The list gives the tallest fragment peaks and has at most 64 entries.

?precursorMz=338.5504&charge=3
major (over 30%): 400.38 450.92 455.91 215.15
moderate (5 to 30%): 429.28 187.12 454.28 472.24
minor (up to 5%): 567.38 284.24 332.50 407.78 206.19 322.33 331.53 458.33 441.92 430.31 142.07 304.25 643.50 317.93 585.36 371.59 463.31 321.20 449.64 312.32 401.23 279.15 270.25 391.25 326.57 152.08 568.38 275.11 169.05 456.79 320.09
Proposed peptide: LTGVTLPGKK
Confidence: secure, 99%
Modified residues: none
Formula: C46H84N12O13
Mass error: +1.3 ppm
Share of listed intensity explained: 72%
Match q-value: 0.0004
Residues the ladder does not order: G3-V4, P7-K10
Fragment matches: [(187.12, "a2"), (215.15, "b2"), (284.24, "b6-H2O++"), (322.33, "y6++"), (400.38, "y8++"), (429.28, "y4"), (430.31, "y4 isotope"), (441.92, "y9-H2O++"), (450.92, "y9++"), (454.28, "b5-H2O"), (472.24, "b5"), (567.38, "b6-H2O"), (568.38, "b6-H2O isotope")]

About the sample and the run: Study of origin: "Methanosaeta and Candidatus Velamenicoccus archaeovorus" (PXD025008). Metaproteomics of a methanogenic limonene-degrading enrichment culture containing Methanosaeta and the Omnitrophica (OP3) epibiont Candidatus Velamenicoccus archaeovorus, to study its predatory metabolism. Two replicate cultures were split by differential centrifugation into three cell fractions (10kS cells, 100S aggregates, 100S cells), each separated by SDS-PAGE into 10 gel slices. Conditions of this sample: run type: fraction series; organism: Methanosaeta and Candidatus Velamenicoccus archaeovorus (enrichment culture); material: cells; medium: methanogenic medium with limonene as carbon source; fraction: gel slice 10. Proteins were proteolysed with trypsin. Instrument: LTQ Orbitrap Velos; fragmentation: CID. Fragment tolerance: 0.5 m/z.